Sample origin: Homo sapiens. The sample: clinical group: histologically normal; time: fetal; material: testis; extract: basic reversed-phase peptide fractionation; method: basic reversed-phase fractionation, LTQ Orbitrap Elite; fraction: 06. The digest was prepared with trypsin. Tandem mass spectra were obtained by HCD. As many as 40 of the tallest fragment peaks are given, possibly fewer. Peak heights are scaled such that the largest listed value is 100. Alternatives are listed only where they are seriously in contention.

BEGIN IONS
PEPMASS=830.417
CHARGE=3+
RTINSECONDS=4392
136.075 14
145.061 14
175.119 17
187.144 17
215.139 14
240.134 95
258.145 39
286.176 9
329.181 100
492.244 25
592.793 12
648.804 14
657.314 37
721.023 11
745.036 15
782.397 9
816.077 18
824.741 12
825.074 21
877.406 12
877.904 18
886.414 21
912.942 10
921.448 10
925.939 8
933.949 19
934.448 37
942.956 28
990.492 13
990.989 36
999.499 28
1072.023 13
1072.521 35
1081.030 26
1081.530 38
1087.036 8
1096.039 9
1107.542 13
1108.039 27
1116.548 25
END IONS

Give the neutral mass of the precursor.
Applying (m/z − 1.00728) × 3 yields 2488.229 Da.

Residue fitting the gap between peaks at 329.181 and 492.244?
Difference 163.063, in line with tyrosine (Y) (residue mass 163.063).

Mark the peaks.
175.119  y1
592.793  y8++
657.314  y9++
886.414  y13++
942.956  y14++
999.499  y15++
1081.030  y16++
721.023  y16+++
1116.548  y17++
782.397  y18+++
145.061  b1
258.145  b2
329.181  b3
492.244  b4
648.804  y9-NH3++
877.406  y13-H2O++
877.904  y13-NH3++
933.949  y14-H2O++
934.448  y14-NH3++
990.492  y15-H2O++
990.989  y15-NH3++
1072.023  y16-H2O++
1072.521  y16-NH3++
1107.542  y17-H2O++
1108.039  y17-NH3++
240.134  b2-H2O
824.741  prec-NH3+++
187.144  internal IT-CO
215.139  internal IT
136.075  imm. Y
825.074  prec-NH3+++ iso1
1081.530  y16++ iso1

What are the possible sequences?
(+43.01)-TLAYIITELDEREREEFYR [0.99]